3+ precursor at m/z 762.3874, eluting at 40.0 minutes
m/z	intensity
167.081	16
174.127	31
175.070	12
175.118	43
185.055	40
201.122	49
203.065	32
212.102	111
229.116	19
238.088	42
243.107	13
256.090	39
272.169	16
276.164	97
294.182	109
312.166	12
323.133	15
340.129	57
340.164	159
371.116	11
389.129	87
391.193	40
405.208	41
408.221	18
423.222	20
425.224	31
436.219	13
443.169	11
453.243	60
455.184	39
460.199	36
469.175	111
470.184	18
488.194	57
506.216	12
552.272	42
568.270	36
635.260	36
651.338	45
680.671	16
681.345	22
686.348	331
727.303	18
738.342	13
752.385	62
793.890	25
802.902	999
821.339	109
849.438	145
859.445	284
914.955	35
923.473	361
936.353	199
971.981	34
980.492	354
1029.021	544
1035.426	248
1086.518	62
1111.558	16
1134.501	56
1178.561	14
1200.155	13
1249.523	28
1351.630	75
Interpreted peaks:
mz,ion
175.118,y1
276.164,y2
405.208,y3
552.272,y4
651.338,y5
752.385,y6
849.438,y7
425.224,y7++
1351.630,y13
802.902,y15++
859.445,y16++
923.473,y17++
980.492,y18++
1029.021,y19++
686.348,y19+++
1086.518,y20++
229.116,b2
568.270,b5
681.345,b6
793.890,y15-H2O++
914.955,y17-NH3++
971.981,y18-NH3++
201.122,a2
175.070,int. SS
212.102,int. PN
243.107,int. NQ
453.243,int. PNQI
455.184,int. DPNQ
Best candidate: IDPNQIPRPGSSSSPTVFETR (confidence 99%)
Modifications: none; Formula: C98H157N29O34; Theoretical neutral mass: 2284.1448 Da; Intensity explained: 69%; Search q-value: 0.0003; Stretches of unproven order: P7-R8, P9-S14

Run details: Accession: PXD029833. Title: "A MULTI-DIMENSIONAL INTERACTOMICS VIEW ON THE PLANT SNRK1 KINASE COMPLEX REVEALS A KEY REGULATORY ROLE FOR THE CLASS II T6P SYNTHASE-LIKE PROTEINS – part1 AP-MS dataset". This one is from Arabidopsis thaliana. Digestion of the proteins employed trypsin.